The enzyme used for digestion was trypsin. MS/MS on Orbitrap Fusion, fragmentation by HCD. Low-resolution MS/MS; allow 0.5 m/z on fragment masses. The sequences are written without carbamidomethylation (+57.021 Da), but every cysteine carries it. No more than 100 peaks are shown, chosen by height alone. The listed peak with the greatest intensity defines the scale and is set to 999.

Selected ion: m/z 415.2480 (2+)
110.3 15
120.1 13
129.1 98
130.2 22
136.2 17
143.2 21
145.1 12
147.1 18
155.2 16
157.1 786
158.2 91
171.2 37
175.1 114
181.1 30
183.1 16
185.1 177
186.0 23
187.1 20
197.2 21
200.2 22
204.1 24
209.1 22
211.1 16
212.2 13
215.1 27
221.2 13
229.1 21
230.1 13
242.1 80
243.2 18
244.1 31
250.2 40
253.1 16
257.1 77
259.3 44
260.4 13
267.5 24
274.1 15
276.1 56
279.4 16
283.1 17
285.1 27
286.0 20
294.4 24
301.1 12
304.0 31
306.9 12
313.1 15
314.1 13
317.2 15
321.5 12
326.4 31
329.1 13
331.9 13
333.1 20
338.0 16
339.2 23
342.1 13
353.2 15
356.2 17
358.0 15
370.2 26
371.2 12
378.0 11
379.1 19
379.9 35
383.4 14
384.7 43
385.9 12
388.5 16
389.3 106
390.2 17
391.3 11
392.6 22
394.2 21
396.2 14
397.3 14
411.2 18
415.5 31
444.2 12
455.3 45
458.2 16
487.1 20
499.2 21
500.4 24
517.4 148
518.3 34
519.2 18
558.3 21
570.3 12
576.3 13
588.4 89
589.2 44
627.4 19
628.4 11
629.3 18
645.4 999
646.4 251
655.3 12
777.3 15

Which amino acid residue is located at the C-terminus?
R, arginine.

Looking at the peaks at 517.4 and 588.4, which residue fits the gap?
The gap equals 71.0 and corresponds to alanine (A), which has a residue mass of 71.0.

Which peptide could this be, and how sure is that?
ALGAQITR
ID confidence: almost certain, 99%

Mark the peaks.
a2 (157.1), y1 (175.1), b2 (185.1), b3 (242.1), y2 (276.1), y3 (389.3), y3 isotope (390.2), y4-H2O (499.2), y4-NH3 (500.4), y4 (517.4), y4 isotope (518.3), y5 (588.4), y5 isotope (589.2), y6 (645.4), y6 isotope (646.4)